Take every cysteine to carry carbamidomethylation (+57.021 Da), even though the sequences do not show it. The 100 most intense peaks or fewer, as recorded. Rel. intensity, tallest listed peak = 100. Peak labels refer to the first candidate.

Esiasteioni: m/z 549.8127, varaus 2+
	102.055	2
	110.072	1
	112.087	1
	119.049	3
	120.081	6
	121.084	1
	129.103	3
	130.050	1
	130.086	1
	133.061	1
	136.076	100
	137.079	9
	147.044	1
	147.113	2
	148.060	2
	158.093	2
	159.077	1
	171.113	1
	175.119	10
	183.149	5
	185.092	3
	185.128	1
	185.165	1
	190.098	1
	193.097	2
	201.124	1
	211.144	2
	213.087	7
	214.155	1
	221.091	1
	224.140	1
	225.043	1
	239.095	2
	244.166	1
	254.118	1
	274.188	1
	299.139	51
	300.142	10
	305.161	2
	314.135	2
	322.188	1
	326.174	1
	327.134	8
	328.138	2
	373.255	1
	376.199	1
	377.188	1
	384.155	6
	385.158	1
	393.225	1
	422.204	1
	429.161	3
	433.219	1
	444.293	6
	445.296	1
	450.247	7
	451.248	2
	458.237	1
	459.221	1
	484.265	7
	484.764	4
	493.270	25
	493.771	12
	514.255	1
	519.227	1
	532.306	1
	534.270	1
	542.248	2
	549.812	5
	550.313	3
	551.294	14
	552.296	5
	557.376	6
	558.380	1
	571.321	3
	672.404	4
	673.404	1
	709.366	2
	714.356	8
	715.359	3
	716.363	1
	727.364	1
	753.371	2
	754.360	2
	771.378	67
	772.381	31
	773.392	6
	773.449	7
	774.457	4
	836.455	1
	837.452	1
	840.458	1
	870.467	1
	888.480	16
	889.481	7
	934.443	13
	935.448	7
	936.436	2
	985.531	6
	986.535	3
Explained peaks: 112.087 (R-NH3 immonium), 158.093 (y1-NH3), 175.119 (y1), 183.149 (a2), 211.144 (b2), 274.188 (y2), 314.135 (int PDT), 326.174 (b3), 373.255 (y3), 429.161 (int PDTD), 444.293 (y4), 445.296 (y4 13C), 484.265 (y9-H2O 2+), 484.764 (y9-H2O 2+ 13C), 493.270 (y9 2+), 493.771 (y9 2+ 13C), 542.248 (b5), 549.812 (parent 2+), 550.313 (parent 2+ 13C), 557.376 (y5), 558.380 (y5 13C), 672.404 (y6), 673.404 (y6 13C), 773.449 (y7), 774.457 (y7 13C), 870.467 (y8-H2O), 888.480 (y8), 889.481 (y8 13C), 985.531 (y9), 986.535 (y9 13C)
Putative IDs:
1. LPDTDIAVVR [99%]
Modifications: none
Share of listed intensity explained: 26%
Backbone bonds with an ion: 9 of 9
Protein's organism: Burkholderia thailandensis
Order not fixed by the main ion series: none

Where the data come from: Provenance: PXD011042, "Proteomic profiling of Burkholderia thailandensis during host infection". Species listed for the study: Homo sapiens and Burkholderia thailandensis. Sample conditions: extract: total lysate (input); fraction: gel band 9. Digested with trypsin. Instrument: Q Exactive.